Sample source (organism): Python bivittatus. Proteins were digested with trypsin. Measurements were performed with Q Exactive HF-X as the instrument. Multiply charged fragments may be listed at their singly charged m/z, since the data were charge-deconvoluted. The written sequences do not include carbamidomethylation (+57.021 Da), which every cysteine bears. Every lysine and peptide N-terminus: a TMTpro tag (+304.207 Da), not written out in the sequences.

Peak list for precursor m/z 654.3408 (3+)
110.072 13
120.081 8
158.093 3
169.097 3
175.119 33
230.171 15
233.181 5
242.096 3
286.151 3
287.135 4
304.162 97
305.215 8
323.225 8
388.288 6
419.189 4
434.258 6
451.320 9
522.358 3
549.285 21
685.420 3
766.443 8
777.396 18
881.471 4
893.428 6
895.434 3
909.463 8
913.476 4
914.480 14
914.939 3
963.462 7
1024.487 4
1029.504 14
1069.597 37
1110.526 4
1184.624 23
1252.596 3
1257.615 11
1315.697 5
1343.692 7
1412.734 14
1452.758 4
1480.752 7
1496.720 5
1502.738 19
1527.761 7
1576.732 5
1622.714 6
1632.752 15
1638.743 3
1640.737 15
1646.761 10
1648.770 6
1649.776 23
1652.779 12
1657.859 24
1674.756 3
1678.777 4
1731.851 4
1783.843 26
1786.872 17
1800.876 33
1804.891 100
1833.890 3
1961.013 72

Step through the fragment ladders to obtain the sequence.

The precursor at m/z 654.3408, charge 3+, has a neutral mass of 1960.001 Da.

y ions read from the C-terminal end; the starting point is water plus a proton (19.018):
y1 175.119: +156.101 = R
y2 304.162: +129.043 = E
y3 419.189: +115.027 = D
y ion 1069.597: +650.408 = a gap, left open
y ion 1184.624: +115.027 = D
y ion 1412.734: +228.110 = a gap that may be D + L/I, or E + V, or M + P (this step gives no order)
y ion 1527.761: +115.027 = D
Remaining mass between the last y ion and MH+: 433.25 = E with the terminal +304.21

We read the b series from the N-terminus, starting from a proton (1.007):
b1 434.258: +433.251 = E with the terminal +304.21
b2 549.285: +115.027 = D
b4 777.396: +228.111 = a gap that may be D + L/I, or E + V, or M + P (this step gives no order)
b ion 963.462: +186.066 = a gap that may be W, or A + D, or E + G (this step gives no order)
b ion 1110.526: +147.064 = F
b ion 1657.859: +547.333 = a gap that may be D + K(+304.21) (this step gives no order)
Spacing between the final b ion and MH+ minus water: 285.14 = a gap that may be E + R, or V + W (this step gives no order)

Across the two ladders, b 963.462 to the complement of y 1069.597: 71.04 = A
Across the two ladders, b 1110.526 to the complement of y 419.189: 432.30 = K(+304.21)

From these steps alone: ED{228.111}DAFKDER.

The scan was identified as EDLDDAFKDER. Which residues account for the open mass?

Gap 228.111 -> LD (228.111)
Peptide mass: 1960.003 Da (calculated).

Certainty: 99%
Marked peaks: [(120.081, "immonium F"), (158.093, "y1-NH3"), (175.119, "y1"), (286.151, "y2-H2O"), (287.135, "y2-NH3"), (304.162, "y2"), (305.215, "cleaved tag"), (419.189, "y3"), (434.258, "b1"), (549.285, "b2"), (766.443, "internal DAFK"), (777.396, "b4"), (963.462, "b6"), (1069.597, "y6"), (1110.526, "b7"), (1184.624, "y7"), (1412.734, "y9"), (1527.761, "y10"), (1657.859, "b9"), (1961.013, "precursor")]